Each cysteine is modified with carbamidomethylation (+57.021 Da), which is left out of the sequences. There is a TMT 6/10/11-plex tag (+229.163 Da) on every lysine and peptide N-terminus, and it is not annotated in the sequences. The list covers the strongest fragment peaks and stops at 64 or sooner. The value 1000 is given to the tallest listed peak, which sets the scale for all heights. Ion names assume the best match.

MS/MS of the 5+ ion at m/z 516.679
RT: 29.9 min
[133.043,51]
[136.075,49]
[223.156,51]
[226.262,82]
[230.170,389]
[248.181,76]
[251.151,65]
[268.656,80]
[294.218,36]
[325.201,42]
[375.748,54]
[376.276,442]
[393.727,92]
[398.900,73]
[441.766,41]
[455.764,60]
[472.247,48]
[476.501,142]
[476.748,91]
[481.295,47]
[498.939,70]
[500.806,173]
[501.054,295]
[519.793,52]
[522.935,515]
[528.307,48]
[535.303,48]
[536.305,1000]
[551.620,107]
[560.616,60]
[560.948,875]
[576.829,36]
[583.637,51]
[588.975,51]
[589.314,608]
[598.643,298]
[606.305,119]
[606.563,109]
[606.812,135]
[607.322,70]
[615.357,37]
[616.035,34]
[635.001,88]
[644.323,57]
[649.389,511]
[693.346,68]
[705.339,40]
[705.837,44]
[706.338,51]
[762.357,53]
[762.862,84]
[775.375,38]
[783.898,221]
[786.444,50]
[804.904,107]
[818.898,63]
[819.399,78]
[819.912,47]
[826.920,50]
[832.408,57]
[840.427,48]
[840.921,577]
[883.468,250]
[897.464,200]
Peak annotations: 376.276: y1 | 536.305: y2 | 268.656: y2 2+ | 649.389: y3 | 325.201: y3 2+ | 786.444: y4 | 393.727: y4 2+ | 693.346: y9 2+ | 294.218: b1 2+ | 375.748: b2 2+ | 455.764: b3 2+ | 519.793: b4 2+ | 398.900: b5 3+ | 783.898: b8 2+ | 522.935: b8 3+ | 840.921: b9 2+ | 560.948: b9 3+ | 897.464: b10 2+ | 598.643: b10 3+ | 832.408: b9-NH3 2+ | 223.156: internal LH-CO | 251.151: internal LH | 133.043: immonium C(cam) | 136.075: immonium Y | 230.170: whole tag
Peptide candidates:
- KYCQRPCDNLHLCK | very high, 99%
Modified residues: only the fixed ones
Elemental formula: C102[13C]12H186N29[15N]3O29S3
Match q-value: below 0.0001
Source protein: Zinc finger CCCH-type antiviral protein 1 (ZC3HAV1, Q7Z2W4)
Residues: 76-89
Species: Homo sapiens
Measured neutral mass: 2578.359 Da

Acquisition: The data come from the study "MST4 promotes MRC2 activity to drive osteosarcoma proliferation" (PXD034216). This one is from Homo sapiens. Experimental condition: strain: SaOS-2; material: osteosarcoma cells; tmt mix: MST4 overexpression and empty vector control, three replicates each. Proteins were digested with trypsin. Precursors were fragmented using HCD; instrument: Orbitrap Fusion.